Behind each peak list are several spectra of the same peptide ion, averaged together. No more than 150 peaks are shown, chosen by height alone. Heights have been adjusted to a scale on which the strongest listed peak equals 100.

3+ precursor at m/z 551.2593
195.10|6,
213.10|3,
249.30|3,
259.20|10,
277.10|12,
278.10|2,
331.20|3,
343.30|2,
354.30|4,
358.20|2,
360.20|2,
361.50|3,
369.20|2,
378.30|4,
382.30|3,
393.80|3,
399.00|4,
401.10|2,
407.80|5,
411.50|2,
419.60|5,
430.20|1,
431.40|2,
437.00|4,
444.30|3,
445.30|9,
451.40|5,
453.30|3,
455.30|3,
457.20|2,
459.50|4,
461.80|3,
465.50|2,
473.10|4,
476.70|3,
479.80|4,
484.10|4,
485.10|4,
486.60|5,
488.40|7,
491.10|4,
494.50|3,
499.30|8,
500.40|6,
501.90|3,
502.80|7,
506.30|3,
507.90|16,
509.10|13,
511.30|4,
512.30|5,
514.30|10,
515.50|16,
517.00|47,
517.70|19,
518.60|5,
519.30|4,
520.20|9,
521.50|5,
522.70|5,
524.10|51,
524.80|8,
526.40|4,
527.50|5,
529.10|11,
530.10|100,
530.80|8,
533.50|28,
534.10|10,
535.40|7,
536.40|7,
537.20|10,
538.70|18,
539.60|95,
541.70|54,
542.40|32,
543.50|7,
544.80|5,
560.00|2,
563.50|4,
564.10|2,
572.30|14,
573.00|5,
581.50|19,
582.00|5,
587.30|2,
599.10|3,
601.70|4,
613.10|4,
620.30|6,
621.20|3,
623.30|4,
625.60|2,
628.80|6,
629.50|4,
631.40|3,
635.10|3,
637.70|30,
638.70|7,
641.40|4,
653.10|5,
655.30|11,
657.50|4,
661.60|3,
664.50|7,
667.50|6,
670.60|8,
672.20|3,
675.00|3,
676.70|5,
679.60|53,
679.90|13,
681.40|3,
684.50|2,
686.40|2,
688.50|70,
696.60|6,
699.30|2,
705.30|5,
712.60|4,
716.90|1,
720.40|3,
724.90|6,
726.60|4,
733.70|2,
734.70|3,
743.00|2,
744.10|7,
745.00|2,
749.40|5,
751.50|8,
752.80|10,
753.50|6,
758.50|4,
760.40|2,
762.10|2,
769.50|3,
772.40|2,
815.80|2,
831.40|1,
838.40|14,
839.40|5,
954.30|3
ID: M(+15.99)ETIEGHSSGFEALK
Confidence: 98%
Formula: C70H110N18O26S
Theoretical neutral mass: 1650.7559 Da
Intensity explained: 22%
Cleavages seen: 7 of 14
From protein: Dehydrodolichyl diphosphate synthase complex subunit SPAC4D7.04c (SPAC4D7.04c, O14171)
Order taken from the database: G6-H7, S8-E12, A13-K15
Explained peaks:
259.20	b2-H2O
277.10	b2
331.20	y3
507.90	y10-H2O²⁺
514.30	b10-H2O²⁺
517.00	y10²⁺
572.30	y11-H2O²⁺
581.50	y11²⁺
620.30	b5
621.20	b5+i
637.70	y12²⁺
688.50	y13²⁺
752.80	y14²⁺
838.40	y8
839.40	y8+i

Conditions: Species sampled: Schizosaccharomyces pombe. The method of fragmentation was CID. Fragments were measured at unit resolution, so match them within 0.5 m/z.